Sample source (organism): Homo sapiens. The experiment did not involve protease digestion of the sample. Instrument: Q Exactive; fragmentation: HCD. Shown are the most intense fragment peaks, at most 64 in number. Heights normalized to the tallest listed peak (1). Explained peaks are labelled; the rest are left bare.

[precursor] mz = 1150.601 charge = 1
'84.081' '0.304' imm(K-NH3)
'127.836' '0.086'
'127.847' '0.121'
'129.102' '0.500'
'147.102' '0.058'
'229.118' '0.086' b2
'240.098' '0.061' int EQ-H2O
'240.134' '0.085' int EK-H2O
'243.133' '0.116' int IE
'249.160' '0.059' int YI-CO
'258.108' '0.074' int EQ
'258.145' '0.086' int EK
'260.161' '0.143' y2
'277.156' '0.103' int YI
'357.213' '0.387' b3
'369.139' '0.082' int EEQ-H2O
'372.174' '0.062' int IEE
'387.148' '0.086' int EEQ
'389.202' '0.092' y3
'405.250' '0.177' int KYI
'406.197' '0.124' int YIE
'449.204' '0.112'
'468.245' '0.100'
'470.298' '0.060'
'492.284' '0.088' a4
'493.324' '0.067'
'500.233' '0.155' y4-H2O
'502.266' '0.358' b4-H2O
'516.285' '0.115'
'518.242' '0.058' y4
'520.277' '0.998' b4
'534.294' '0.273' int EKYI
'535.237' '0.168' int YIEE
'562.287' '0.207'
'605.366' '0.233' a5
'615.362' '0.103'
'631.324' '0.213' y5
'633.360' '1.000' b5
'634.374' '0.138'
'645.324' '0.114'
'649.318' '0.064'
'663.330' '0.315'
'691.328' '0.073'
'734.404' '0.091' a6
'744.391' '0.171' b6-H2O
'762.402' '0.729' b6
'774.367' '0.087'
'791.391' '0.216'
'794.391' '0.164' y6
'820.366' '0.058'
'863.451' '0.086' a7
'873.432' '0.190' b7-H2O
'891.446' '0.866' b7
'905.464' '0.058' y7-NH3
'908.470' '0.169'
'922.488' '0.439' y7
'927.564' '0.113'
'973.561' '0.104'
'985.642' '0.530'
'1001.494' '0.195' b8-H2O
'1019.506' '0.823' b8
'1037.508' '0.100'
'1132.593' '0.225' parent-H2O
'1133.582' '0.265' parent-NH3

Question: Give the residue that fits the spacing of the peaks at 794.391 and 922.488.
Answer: That is a gap of 128.097, so it matches lysine (K) (residue mass 128.095).

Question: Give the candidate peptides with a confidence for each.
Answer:
  VEKYIEEQL, very high, 99%

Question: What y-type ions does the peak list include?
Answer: y2, y3, y4, y5, y6 and y7.

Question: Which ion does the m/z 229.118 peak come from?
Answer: m/z 229.118 = b2; the first 2 residues (VE), charge 1+.